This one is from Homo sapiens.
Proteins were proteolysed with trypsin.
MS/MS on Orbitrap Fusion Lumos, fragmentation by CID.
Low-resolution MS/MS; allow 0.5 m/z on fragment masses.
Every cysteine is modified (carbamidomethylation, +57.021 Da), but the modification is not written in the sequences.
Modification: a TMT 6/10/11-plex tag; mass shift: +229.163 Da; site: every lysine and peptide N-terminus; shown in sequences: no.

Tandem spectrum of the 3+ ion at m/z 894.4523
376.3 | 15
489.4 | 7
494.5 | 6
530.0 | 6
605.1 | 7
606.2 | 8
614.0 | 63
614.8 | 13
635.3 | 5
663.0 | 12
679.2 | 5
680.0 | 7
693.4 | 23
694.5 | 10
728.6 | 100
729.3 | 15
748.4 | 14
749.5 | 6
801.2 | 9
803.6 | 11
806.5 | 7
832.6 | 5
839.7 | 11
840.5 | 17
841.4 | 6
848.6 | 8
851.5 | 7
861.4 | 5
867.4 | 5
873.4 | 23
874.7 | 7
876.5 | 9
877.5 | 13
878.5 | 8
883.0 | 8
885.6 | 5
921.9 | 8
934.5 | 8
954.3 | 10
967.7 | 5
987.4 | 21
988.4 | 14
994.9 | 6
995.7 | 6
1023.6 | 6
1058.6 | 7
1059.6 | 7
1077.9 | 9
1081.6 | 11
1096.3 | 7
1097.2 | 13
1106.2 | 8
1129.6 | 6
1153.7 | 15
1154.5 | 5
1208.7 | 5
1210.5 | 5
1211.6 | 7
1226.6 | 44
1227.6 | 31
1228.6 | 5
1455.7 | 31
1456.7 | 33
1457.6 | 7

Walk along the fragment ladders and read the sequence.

A precursor at m/z 894.4523 with charge 3+ means a neutral mass of 2680.335 Da.

y ions read from the C-terminal end; the starting point is water plus a proton (19.018):
y1 376.3: +357.3 = K(+229.16)
y2 489.4: +113.1 = L/I
y4 693.4: +204.0 = maybe F + G, or G + M(+15.99); order not shown
y5 840.5: +147.1 = maybe F, or M(+15.99)
y6 987.4: +146.9 = F
y7 1058.6: +71.2 = A
y8 1129.6: +71.0 = A
y9 1226.6: +97.0 = P
From the final y ion to the whole peptide (MH+): 1454.7 = residues not identified by this step

b ions in order from the N-terminus, measured from a proton (1.007):
b(n) 635.3: +634.3 = residues not identified by this step
b(n) 748.4: +113.1 = L/I
b(n) 877.5: +129.1 = E
b(n) 934.5: +57.0 = G
b(n) 1081.6: +147.1 = F
b(n) 1210.5: +128.9 = E
b(n) 1455.7: +245.2 = maybe M + N; order not shown

From these steps alone: {634.3}LEGFE{245.2}PAAF{147.1}{204.0}LK. L stands for leucine or isoleucine, which have the same mass.

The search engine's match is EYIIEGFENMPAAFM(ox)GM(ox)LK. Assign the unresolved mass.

(tmt)-EYI weighs 634.353, for the gap of 634.3.
NM weighs 245.083, for the gap of 245.2.
M(ox) weighs 147.035, for the gap of 147.1.
GM(ox) weighs 204.057, for the gap of 204.0.
Whole peptide: calculated 2680.336 Da, measured 2680.335.

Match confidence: 0.99
Fragment ions:
728.6 → b10^2+
614.0 → y9^2+
1226.6 → y9
1456.7 → b10 M+1
1455.7 → b10
1227.6 → y9 M+1
693.4 → y4
987.4 → y6
840.5 → y5
376.3 → y1
1153.7 → b18^2+ or y18-NH3^2+
748.4 → b4
988.4 → y6 M+1
1097.2 → b17^2+
877.5 → b5
663.0 → b9^2+
1081.6 → b7
803.6 → b12-H2O^2+
694.5 → y4 M+1
801.2 → y12^2+
921.9 → b14^2+
934.5 → b6
878.5 → b5 M+1
1058.6 → y7
874.7 → y13^2+
489.4 → y2
1129.6 → y8
1023.6 → b16^2+
841.4 → y5 M+1
994.9 → b15^2+
749.5 → b4 M+1
635.3 → b3
1210.5 → b8
679.2 → y10^2+
967.7 → y15^2+